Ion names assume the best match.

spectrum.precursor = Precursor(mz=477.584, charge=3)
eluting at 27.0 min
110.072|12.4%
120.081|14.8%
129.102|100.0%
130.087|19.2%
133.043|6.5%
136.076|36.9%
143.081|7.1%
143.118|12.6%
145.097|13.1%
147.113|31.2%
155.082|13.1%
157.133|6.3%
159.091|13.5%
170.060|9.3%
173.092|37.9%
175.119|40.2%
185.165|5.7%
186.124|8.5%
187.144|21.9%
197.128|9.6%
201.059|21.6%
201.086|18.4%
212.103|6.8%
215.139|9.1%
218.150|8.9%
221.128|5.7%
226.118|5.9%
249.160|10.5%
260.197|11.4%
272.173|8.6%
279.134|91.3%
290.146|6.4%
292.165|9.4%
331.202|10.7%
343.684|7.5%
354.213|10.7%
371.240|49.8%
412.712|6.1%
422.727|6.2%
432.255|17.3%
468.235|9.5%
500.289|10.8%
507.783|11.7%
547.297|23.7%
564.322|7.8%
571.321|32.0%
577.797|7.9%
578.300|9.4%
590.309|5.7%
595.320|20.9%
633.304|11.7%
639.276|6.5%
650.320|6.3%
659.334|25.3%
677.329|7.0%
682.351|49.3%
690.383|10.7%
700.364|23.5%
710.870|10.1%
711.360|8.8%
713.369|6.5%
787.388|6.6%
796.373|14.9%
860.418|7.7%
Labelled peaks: 175.119 = y1 +R | 371.240 = y3 +PV | 186.124 = y3^2+ | 500.289 = y4 +E | 571.321 = y5 +A | 700.364 = y6 +E | 787.388 = y7 +S | 577.797 = y10^2+ +RNP | 659.334 = y11^2+ +Y | 547.297 = b4 | 860.418 = b7 +PSE | 354.213 = y3-NH3 | 682.351 = y6-H2O | 650.320 = y11-H2O^2+ | 713.369 = b6-H2O | 249.160 = a2 | 136.076 = immonium Y | 578.300 = y10^2+ M+1
Candidate: IYRNPSEAEPVR
Estimated confidence: confident, 99%
Chemical formula: C62H99N19O20 | Bond coverage: 9 of 11 | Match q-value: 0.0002 | Stretches of unproven order: R3-N4, P10-V11

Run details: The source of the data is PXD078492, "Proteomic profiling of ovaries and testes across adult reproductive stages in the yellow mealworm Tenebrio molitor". The sample comes from Tenebrio molitor. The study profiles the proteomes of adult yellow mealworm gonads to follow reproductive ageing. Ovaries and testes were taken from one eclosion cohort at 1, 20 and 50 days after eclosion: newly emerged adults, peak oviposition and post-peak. Sample details: material: ovary; time: 1 days post-eclosion. The proteins had been digested by trypsin. Acquisition: HCD on Q Exactive HF.